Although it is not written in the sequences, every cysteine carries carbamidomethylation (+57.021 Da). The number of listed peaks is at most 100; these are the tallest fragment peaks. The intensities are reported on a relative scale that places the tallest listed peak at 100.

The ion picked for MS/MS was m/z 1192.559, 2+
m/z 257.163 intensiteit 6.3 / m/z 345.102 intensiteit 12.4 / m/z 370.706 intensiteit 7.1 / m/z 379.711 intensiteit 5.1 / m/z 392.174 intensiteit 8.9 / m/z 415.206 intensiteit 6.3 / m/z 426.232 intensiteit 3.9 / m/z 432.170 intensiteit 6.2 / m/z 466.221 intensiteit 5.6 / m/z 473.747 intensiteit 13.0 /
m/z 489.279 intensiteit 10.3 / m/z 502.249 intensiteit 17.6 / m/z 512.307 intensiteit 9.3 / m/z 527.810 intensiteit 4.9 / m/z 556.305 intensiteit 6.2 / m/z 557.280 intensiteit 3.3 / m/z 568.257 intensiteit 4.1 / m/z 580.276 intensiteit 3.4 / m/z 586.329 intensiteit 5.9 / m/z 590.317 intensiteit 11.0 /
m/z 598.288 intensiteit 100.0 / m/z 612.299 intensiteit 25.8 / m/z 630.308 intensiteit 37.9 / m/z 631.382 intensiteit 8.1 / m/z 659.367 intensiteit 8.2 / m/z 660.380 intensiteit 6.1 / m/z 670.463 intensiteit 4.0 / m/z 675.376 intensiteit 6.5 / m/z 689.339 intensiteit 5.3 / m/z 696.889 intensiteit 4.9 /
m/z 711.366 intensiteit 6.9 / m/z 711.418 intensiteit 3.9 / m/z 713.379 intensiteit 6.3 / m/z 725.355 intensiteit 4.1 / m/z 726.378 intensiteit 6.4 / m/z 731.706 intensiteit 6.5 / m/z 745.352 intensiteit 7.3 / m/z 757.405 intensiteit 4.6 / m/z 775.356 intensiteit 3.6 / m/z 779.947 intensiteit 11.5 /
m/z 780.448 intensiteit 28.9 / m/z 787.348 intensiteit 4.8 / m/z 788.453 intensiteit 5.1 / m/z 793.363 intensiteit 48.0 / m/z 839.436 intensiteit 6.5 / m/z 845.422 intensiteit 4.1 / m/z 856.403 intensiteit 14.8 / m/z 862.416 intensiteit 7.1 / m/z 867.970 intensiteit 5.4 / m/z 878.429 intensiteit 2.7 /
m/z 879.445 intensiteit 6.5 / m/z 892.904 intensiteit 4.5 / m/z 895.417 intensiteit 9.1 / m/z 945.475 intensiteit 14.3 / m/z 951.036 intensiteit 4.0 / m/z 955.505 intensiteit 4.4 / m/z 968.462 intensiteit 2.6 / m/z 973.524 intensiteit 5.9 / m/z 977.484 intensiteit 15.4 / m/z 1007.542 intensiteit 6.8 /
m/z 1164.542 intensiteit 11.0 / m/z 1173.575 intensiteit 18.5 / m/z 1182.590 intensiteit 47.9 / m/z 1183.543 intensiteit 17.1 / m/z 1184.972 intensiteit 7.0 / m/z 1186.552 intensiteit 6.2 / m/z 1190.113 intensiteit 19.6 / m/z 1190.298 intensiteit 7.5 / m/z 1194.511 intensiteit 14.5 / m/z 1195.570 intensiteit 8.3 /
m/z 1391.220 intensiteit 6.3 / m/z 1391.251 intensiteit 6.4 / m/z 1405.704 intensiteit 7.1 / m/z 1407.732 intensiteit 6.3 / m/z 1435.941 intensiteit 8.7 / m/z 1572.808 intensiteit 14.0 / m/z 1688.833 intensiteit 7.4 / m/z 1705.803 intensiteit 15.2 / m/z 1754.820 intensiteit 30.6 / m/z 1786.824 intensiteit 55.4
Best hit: SSVDIQPEWNM[+15.9949]LEQIPFSTF, strong
PTMs: oxidation on M11
Chemical formula: C108H158N24O35S
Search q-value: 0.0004
Observed mass: 2383.103 Da
Order not fixed by the main ion series: S1-I5, P7-E8, W9-L12, P16-F20
Annotated peaks: y5 at 598.288 | b15 at 1786.824 | b6 at 630.308 | y14 at 1754.820 | b6-H2O at 612.299 | b5 at 502.249 | parent-H2O 2+ at 1183.543 | b8 at 856.403 | y6 at 711.366 | y7 at 839.436 | internal-PEWNM[+15.9949]L at 787.348 | y5-H2O at 580.276 | y8 at 968.462

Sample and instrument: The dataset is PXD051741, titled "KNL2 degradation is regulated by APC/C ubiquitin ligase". The sample material stems from Arabidopsis thaliana. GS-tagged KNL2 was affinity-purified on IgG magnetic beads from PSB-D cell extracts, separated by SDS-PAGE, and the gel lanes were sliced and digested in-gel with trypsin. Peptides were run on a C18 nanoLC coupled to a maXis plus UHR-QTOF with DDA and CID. Recorded for this sample: extract: IgG bead affinity purification, in-gel tryptic digest. Protease for the digest: trypsin. Data acquired on maXis.